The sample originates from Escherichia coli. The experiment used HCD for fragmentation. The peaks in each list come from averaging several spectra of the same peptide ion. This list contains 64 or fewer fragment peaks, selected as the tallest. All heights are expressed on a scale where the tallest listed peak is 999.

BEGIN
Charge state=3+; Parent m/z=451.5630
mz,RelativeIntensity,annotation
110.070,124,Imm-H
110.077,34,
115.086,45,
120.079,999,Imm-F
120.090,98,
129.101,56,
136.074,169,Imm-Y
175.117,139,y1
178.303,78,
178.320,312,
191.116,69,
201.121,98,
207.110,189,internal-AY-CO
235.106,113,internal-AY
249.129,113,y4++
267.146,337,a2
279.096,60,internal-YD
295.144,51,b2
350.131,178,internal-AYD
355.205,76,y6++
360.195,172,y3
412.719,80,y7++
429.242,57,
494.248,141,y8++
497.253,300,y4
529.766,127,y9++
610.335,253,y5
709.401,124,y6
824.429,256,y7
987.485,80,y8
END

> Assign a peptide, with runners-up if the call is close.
{"FFAYDVLHGQR": 0.99}

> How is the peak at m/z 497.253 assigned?
m/z 497.253 is labelled y4, which refers to the last 4 residues (HGQR), charge 1+.

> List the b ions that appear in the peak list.
b2.